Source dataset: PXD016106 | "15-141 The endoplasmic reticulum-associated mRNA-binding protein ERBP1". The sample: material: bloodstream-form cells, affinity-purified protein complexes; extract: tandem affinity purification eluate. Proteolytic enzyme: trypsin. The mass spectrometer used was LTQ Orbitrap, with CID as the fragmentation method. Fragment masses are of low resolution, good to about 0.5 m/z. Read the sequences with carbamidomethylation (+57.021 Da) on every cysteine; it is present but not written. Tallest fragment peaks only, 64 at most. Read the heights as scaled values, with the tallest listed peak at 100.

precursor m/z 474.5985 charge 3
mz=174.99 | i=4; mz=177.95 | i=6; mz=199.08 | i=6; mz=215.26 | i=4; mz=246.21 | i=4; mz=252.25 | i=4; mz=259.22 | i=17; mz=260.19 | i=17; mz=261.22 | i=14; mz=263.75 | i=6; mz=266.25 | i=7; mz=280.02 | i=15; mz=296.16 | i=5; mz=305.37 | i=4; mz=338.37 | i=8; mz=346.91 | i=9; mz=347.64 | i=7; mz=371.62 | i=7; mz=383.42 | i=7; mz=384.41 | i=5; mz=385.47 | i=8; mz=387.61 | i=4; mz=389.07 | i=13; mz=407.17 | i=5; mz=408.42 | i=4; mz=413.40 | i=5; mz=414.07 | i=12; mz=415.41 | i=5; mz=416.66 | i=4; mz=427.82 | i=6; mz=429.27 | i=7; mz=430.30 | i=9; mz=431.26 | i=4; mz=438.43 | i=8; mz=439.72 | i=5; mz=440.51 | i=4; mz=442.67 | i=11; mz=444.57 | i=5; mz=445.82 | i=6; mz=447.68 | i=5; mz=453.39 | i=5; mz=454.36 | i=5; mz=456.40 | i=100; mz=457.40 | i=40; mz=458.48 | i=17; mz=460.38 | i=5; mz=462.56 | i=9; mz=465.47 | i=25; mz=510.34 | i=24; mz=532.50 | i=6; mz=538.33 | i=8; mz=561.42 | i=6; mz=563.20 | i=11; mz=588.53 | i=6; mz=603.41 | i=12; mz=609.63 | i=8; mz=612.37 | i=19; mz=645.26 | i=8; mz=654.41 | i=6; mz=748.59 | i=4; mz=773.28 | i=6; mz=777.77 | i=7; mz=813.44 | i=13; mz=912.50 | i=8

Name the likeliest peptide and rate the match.
  VVSVM(ox)LPAVYTAR [0.99]

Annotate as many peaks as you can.
174.99 y1, 246.21 y2, 510.34 y4, 389.07 y7++, 445.82 y8++, 612.37 y11++, 199.08 b2, 645.26 b6, 813.44 b8, 912.50 b9, 456.40 b9++, 538.33 b10++, 603.41 y11-H2O++

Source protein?
Guide RNA binding protein (Tb11.01.4860, Q382K8), residues 121 to 133.